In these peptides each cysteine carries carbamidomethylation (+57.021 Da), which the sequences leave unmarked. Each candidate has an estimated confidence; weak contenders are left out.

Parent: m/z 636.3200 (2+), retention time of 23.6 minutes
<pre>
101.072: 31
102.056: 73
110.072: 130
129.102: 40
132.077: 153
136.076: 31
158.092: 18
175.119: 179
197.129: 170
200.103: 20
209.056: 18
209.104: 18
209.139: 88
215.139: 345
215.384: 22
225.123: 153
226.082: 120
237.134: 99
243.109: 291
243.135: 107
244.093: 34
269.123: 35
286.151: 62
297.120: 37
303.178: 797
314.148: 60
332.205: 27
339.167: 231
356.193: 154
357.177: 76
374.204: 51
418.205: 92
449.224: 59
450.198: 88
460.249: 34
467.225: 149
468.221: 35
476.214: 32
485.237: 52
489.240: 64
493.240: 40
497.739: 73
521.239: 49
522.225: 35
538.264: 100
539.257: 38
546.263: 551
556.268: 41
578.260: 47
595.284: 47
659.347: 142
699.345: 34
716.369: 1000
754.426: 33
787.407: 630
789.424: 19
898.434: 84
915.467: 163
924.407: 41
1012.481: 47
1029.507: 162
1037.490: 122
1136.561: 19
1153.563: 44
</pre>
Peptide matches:
1. ELNQAGLGADQR, probability 99%
Modifications: none; Bond coverage: 10 of 11; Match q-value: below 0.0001; Neutral mass: 1270.625 Da
Peak assignments: y1 at 175.119, y2 at 303.178, y3 at 418.205, y4 at 489.240, y5 at 546.263, y6 at 659.347, y7 at 716.369, y8 at 787.407, y9 at 915.467, y10 at 1029.507, b2 at 243.135, b3 at 357.177, b4 at 485.237, b5 at 556.268, y1-NH3 at 158.092, y2-NH3 at 286.151, y7-NH3 at 699.345, y9-NH3 at 898.434, y10-NH3 at 1012.481, b2-H2O at 225.123, b3-H2O at 339.167, b4-H2O at 467.225, b5-H2O at 538.264, b6-H2O at 595.284, a1 at 102.056, a2 at 215.139, int. QA at 200.103, int. NQ at 243.109, int. DQ at 244.093, int. NQA at 314.148, int. LNQ at 356.193, immonium Q at 101.072

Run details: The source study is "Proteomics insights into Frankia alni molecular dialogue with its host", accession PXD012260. In terms of species, the sample is from Frankia alni ACN14a. Sample details: strain: ACN14a. The proteins were cleaved with trypsin. Mass spectrometer used: Q Exactive.